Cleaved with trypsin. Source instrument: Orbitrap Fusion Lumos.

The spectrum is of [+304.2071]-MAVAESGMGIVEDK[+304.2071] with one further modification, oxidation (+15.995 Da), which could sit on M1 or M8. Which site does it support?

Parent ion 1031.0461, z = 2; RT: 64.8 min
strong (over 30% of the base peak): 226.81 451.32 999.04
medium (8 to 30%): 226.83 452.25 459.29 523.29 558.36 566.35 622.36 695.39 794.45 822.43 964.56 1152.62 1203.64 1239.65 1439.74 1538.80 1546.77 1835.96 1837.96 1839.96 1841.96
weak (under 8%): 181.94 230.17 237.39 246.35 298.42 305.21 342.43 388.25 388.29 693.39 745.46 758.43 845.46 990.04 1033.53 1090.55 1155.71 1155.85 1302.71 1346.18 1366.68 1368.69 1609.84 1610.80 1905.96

A modification at M1 accounts for b(2)+ at 523.29, y(9)+ at 1239.65 and y(11)+ at 1439.74, whereas one at M8 does not. The position is M1, as in [+304.2071]-M[+15.9949]AVAESGMGIVEDK[+304.2071].

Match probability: 99%
Assigned peaks:
y(1)+	451.32
y(2)+	566.35
y(3)+	695.39
y(4)+	794.45
y(6)+	964.56
y(8)+	1152.62
y(9)+	1239.65
y(10)+	1368.69
y(11)+	1439.74
y(12)+	1538.80
y(13)+	1609.84
b(1)+	452.25
b(2)+	523.29
b(3)+	622.36
b(4)+	693.39
b(5)+	822.43
b(2)-CH4SO+	459.29
b(3)-CH4SO+	558.36
b(5)-CH4SO+	758.43
b(8)-CH4SO+	1033.53
b(9)-CH4SO+	1090.55
b(10)-CH4SO+	1203.64
b(11)-CH4SO+	1302.71
b(13)-CH4SO+	1546.77
prec-CH4SO++	999.04
tag ion	305.21